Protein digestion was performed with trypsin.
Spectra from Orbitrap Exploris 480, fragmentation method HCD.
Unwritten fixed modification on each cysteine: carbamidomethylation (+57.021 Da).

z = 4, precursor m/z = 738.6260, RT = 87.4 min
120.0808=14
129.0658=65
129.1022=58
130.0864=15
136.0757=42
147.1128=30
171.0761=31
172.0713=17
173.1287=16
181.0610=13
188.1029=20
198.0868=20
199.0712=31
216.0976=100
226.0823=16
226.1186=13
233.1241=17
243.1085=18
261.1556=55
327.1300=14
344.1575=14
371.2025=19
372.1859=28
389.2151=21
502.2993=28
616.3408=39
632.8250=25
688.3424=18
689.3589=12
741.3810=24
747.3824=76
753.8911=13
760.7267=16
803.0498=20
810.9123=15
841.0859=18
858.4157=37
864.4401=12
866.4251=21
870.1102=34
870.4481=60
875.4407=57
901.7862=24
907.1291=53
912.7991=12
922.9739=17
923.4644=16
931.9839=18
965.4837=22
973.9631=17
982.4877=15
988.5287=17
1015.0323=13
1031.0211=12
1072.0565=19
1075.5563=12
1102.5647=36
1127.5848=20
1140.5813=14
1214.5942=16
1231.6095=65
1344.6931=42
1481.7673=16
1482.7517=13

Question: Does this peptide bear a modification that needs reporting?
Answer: No, there is none to report.

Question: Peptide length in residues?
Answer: A total of 26 residues.

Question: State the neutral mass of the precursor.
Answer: Neutral mass = 4 × (m/z − 1.00728) = 2950.475 Da.

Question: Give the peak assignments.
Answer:
y1: 147.1128
y2: 261.1556
y3: 389.2151
y4: 502.2993
y5: 616.3408
y6: 747.3824
y7: 875.4407
y8: 988.5287
y9: 1102.5647
y10: 1231.6095
y11: 1344.6931
y12: 1481.7673
y12²⁺: 741.3810
y17²⁺: 1015.0323
y18²⁺: 1072.0565
y19²⁺: 1140.5813
y19³⁺: 760.7267
y23³⁺: 870.1102
y24³⁺: 912.7991
b2: 216.0976
b3: 344.1575
b18²⁺: 982.4877
y1-H2O: 129.1022
y1-NH3: 130.0864
y3-H2O: 371.2025
y3-NH3: 372.1859
y7-NH3: 858.4157
y10-NH3: 1214.5942
b2-H2O: 198.0868
b2-NH3: 199.0712
b3-NH3: 327.1300
b18-NH3²⁺: 973.9631
a2: 188.1029
int. NQ: 243.1085
imm. Y: 136.0757
y23³⁺ M+1: 870.4481

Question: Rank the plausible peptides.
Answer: TNQGSLAHNVSVVYHIENIQMNLQNK
Assignment confidence: 0.99